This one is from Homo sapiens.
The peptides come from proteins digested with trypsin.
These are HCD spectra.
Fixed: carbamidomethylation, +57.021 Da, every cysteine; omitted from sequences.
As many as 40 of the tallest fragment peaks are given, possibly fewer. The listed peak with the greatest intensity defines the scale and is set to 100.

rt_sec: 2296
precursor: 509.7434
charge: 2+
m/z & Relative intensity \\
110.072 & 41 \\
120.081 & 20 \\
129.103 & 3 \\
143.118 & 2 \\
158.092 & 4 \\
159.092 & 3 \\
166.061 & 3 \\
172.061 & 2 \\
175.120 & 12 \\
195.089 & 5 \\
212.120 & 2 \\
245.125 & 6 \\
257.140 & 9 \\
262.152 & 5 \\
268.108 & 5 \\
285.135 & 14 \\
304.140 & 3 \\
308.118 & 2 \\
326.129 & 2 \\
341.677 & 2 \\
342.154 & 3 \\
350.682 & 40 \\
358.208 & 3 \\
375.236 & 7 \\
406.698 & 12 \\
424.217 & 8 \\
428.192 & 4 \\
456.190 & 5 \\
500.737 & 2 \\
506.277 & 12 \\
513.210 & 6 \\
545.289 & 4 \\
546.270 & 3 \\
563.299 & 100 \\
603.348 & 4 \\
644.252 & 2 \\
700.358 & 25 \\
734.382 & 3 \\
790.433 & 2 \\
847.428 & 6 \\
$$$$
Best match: [Acetyl]-EFHGMISR
Estimated confidence: almost certain
Close rivals: none close
Modified residues: acetylation on the N-terminus
Mass error: +2.0 ppm
Intensity explained: 88%
Species: Homo sapiens
Fragment annotation: y1 (175.120) | y2 (262.152) | y3 (375.236) | y4 (506.277) | y5 (563.299) | y6 (700.358) | y6(2+) (350.682) | y7 (847.428) | y7(2+) (424.217) | b1 (172.061) | b3 (456.190) | b4 (513.210) | b5 (644.252) | y1-NH3 (158.092) | y2-NH3 (245.125) | y3-NH3 (358.208) | y5-H2O (545.289) | y5-NH3 (546.270) | y6-H2O(2+) (341.677) | a3 (428.192) | prec-H2O(2+) (500.737) | int. HG (195.089) | int. FH-CO (257.140) | int. FH (285.135) | int. HGM (326.129) | immonium H (110.072) | immonium F (120.081)